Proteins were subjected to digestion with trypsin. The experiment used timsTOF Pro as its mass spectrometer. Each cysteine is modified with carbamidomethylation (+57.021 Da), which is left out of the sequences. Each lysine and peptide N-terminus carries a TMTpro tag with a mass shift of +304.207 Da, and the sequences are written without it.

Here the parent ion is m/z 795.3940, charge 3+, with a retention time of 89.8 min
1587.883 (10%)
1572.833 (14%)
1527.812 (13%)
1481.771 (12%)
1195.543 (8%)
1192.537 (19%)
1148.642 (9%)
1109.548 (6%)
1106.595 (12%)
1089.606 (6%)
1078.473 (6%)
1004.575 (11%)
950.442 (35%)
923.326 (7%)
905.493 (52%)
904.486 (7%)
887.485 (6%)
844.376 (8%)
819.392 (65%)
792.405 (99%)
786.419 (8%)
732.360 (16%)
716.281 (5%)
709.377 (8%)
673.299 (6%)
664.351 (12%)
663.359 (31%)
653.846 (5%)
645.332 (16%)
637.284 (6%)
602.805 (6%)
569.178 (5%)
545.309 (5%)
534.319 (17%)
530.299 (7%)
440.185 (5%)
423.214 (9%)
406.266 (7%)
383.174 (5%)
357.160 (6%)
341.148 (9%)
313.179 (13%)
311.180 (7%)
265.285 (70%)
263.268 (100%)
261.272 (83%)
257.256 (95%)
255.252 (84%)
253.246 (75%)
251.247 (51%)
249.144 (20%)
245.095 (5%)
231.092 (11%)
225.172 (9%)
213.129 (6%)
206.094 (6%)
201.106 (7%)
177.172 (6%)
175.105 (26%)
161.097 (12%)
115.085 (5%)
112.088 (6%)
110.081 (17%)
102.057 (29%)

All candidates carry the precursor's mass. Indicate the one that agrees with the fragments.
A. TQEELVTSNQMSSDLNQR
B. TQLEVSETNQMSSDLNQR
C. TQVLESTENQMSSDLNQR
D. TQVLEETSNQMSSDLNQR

A fits best.

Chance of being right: 99%
Peaks accounted for: 530.299 (y4), 645.332 (y5), 732.360 (y6), 819.392 (y7), 950.442 (y8), 1078.473 (y9), 1192.537 (y10), 406.266 (b1), 534.319 (b2), 663.359 (b3), 792.405 (b4), 905.493 (b5), 1004.575 (b6), 887.485 (b5-H2O), 112.088 (immonium R-NH3)